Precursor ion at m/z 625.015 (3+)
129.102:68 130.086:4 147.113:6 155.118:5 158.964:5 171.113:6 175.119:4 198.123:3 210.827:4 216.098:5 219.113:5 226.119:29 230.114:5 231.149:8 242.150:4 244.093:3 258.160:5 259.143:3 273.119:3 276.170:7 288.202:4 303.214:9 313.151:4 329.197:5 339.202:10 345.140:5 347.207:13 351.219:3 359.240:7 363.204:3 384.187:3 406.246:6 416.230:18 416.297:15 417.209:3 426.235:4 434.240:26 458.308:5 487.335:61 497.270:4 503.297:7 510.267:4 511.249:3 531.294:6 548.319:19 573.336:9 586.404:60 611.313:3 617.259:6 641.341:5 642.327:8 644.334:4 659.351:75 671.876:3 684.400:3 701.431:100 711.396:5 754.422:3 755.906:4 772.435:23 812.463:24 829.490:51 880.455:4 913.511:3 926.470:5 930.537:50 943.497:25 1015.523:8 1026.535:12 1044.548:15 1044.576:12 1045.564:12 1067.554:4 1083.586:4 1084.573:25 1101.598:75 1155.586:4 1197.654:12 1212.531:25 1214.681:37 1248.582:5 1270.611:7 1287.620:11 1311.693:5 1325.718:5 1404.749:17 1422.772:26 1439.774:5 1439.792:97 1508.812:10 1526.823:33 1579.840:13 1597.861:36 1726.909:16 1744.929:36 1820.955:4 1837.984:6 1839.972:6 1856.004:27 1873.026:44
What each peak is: 147.113 y1 +K, 303.214 y2 +R, 416.297 y3 +L, 487.335 y4 +A, 586.404 y5 +V, 701.431 y6 +D, 351.219 y6++, 829.490 y7 +Q, 930.537 y8 +T, 1044.576 y9 +N, 1101.598 y10 +G, 1214.681 y11 +L, 671.876 y12++ +Q, 1439.792 y13 +P, 1526.823 y14 +S, 1597.861 y15 +A, 1744.929 y16 +F, 276.170 b2 +KF, 347.207 b3 +A, 434.240 b4 +S, 531.294 b5 +P, 659.351 b6 +Q, 772.435 b7 +L, 943.497 b9 +GN, 1044.548 b10 +T, 1287.620 b12 +QD, 1726.909 b16, 129.102 y1-H2O, 130.086 y1-NH3, 684.400 y6-NH3, 812.463 y7-NH3, 406.246 y7-H2O++, 913.511 y8-NH3, 1083.586 y10-H2O, 1084.573 y10-NH3, 1197.654 y11-NH3, 1325.718 y12-NH3, 1422.772 y13-NH3, 711.396 y13-H2O++, 1508.812 y14-H2O, 1579.840 y15-H2O, 258.160 b2-H2O, 259.143 b2-NH3, 329.197 b3-H2O, 416.230 b4-H2O, 417.209 b4-NH3, 641.341 b6-H2O, 642.327 b6-NH3, 754.422 b7-H2O, 926.470 b9-NH3, 1026.535 b10-H2O, 1155.586 b11-NH3, 1270.611 b12-NH3, 503.297 a5, 1873.026 parent, 171.113 internal LG, 198.123 internal PQ-CO, 216.098 internal NT, 219.113 internal FA, 226.119 internal PQ, 230.114 internal TQ, 242.150 internal QL, 244.093 internal QD, 273.119 internal GNT, 313.151 internal SPQ, 339.202 internal PQL, 345.140 internal TQD, 384.187 internal ASPQ, 426.235 internal SPQL, 510.267 internal PQLGN, 611.313 internal PQLGNT
Peptide call: KFASPQLGNTQDVALRK
Conf.: high
Modified residues: none; Source protein: ABC uptake transporter, substrate-binding protein (NVIE_024150, A0A060HND3); Neutral mass: 1872.023 Da

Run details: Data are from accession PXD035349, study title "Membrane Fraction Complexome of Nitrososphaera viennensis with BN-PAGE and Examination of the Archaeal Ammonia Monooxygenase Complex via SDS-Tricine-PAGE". The sample is from Nitrososphaera viennensis EN76. Membrane fractions were isolated by ultracentrifugation, solubilised with DDM and separated by 3-12% BN-PAGE or 15% SDS-Tricine-PAGE. Gel bands were reduced, alkylated and digested with trypsin, chymotrypsin or GluC, then desalted on C18 StageTips. Analysis by nanoLC-MS/MS on a Q Exactive HF-X with HCD. The sample: strain: EN76; material: membrane fraction; medium: freshwater medium with ammonium chloride and pyruvate; setting: continuous bioreactor culture; extract: n-dodecyl-beta-D-maltoside solubilised membrane proteins, gel bands. Protease for the digest: trypsin. Fragment m/z values are singly charged equivalents where a charge could be assigned, and as recorded otherwise.